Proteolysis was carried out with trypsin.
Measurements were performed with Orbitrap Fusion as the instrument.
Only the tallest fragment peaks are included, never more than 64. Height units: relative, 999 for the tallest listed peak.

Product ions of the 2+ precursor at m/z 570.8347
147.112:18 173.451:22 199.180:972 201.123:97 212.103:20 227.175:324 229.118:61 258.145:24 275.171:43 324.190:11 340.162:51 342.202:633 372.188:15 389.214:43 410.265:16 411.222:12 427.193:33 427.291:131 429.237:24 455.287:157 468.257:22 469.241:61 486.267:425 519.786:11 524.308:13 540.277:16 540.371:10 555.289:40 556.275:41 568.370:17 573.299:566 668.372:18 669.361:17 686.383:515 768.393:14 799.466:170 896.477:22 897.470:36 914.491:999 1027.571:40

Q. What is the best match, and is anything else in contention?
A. LIDIISPNQK (99%)

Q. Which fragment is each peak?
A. [(914.491, "y8"), (199.180, "a2"), (342.202, "b3"), (573.299, "y5"), (686.383, "y6"), (486.267, "y4"), (227.175, "b2"), (799.466, "y7"), (455.287, "b4"), (427.291, "a4"), (201.123, "internal IS"), (469.241, "y4-NH3"), (229.118, "internal ID"), (340.162, "internal PNQ"), (275.171, "y2"), (389.214, "y3"), (556.275, "y5-NH3"), (1027.571, "y9"), (555.289, "y5-H2O"), (897.470, "y8-NH3"), (427.193, "internal SPNQ"), (429.237, "internal DIIS"), (258.145, "y2-NH3"), (468.257, "y4-H2O"), (896.477, "y8-H2O"), (212.103, "internal PN"), (147.112, "y1"), (668.372, "y6-H2O"), (568.370, "b5"), (669.361, "y6-NH3"), (372.188, "y3-NH3"), (324.190, "b3-H2O"), (540.371, "a5")]

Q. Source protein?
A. Small ribosomal subunit protein uS10 (rpsJ, C0CVI7, [Clostridium] asparagiforme), residues 73 to 82.

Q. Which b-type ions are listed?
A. b2, b3, b4 and b5.